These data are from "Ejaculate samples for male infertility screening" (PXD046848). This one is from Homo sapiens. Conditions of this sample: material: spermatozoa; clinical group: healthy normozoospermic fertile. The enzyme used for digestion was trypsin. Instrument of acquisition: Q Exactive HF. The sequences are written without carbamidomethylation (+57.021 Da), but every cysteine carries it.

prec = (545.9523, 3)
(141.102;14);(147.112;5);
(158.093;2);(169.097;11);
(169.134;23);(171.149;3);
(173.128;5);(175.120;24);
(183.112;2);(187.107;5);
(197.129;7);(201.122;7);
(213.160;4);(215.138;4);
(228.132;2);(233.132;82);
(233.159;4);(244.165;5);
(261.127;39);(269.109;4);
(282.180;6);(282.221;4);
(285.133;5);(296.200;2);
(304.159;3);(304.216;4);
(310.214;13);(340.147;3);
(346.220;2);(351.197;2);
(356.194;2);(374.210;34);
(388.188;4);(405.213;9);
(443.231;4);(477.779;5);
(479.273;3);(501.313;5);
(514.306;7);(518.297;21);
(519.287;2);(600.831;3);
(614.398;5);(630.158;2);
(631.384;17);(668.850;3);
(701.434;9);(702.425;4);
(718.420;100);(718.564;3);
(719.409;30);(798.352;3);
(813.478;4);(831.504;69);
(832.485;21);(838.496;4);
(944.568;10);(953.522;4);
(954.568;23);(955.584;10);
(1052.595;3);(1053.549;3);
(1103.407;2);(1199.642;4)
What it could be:
1. PAMHFVDHSLQVVR - 90%
PTMs: none
Elemental formula: C73H114N22O19S
Calculated mass: 1634.8351 Da
Precursor error: -0.0 ppm
Intensity explained: 13%
Bond coverage: 10 of 13
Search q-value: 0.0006
Neutral mass: 1634.835 Da
Cleavage: one end was not made by the enzyme
Peak labels:
  175.120 y1 +R
  501.313 y4 +QVV
  614.398 y5 +L
  701.434 y6 +S
  838.496 y7 +H
  953.522 y8 +D
  1052.595 y9 +V
  1199.642 y10 +F
  668.850 y11++ +H
  169.097 b2 +PA
  798.352 b7
  158.093 y1-NH3
  141.102 a2